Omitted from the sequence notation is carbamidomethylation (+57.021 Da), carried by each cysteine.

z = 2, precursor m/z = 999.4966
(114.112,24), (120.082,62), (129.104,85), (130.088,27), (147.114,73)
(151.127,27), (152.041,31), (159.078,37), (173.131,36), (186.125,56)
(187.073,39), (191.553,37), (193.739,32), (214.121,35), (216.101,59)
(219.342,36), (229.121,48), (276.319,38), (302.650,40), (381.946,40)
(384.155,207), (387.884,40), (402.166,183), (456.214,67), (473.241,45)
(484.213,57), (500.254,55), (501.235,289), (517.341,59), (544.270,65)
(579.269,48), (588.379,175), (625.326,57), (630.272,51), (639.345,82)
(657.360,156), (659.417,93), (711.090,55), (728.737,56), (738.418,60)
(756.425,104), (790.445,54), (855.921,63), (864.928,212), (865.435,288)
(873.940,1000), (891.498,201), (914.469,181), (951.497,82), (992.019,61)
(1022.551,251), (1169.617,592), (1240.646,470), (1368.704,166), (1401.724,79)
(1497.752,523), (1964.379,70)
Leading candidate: N[Deamidated]ATNVEQAFMTMAAEIKK
Confidence in the match: firm
PTMs: deamidation on N1
Elemental formula: C85H140N22O29S2
Theoretical neutral mass: 1996.9598 Da
Error: +9.4 ppm
Share of listed intensity explained: 56%
Backbone bonds with an ion: 14 of 17
Measured neutral mass: 1996.979 Da
Residues the ladder does not order: N1-A2, E15-K17
Annotated peaks:
ion	m/z
imm(F)	120.082
y1-H2O	129.104
y1-NH3	130.088
y1	147.114
a2	159.078
internal NV-CO	186.125
b2	187.073
internal NV	214.121
internal TN	216.101
internal VE	229.121
b4-H2O	384.155
b4	402.166
a5	473.241
b5-NH3	484.213
b5	501.235
y4	517.341
y5	588.379
b6	630.272
y6	659.417
y7	790.445
y15 2+	855.921
y8	891.498
y9	1022.551
y10	1169.617
y11	1240.646
y12	1368.704
y13	1497.752

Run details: Material from Homo sapiens was analysed. Enzyme used for proteolysis: trypsin. Fragmentation method: HCD.